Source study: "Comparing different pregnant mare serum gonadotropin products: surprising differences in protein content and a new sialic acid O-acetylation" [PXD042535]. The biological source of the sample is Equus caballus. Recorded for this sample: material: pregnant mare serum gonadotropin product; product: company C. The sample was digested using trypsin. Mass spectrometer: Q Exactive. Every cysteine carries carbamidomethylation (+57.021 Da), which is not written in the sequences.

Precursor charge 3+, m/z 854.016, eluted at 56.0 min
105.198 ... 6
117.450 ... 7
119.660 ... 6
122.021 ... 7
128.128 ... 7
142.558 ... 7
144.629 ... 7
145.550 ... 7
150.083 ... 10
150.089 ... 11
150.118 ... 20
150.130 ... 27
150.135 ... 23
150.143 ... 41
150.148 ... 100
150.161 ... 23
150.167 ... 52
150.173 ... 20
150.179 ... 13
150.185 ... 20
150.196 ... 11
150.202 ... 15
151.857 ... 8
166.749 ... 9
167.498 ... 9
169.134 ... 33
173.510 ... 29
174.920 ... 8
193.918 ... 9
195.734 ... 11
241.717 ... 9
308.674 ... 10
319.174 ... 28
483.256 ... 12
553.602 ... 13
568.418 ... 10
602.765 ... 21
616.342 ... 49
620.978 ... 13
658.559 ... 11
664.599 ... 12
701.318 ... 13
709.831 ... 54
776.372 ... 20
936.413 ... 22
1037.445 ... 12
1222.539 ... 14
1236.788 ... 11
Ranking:
  DTGCDQFTGCPVGQTCCPSLSGR, 0.90
Modifications: only the fixed ones | Matched intensity: 29% | From protein: Progranulin (GRN, F7AB03) | Location: 442-464 | Organism: Equus caballus
What each peak is: y3 = 319.174, y6 = 616.342, y6^2+ = 308.674, y7 = 776.372, y8 = 936.413, y9 = 1037.445, y11 = 1222.539, y13^2+ = 709.831, y11-H2O^2+ = 602.765, y13-NH3^2+ = 701.318, PVGQT internal = 483.256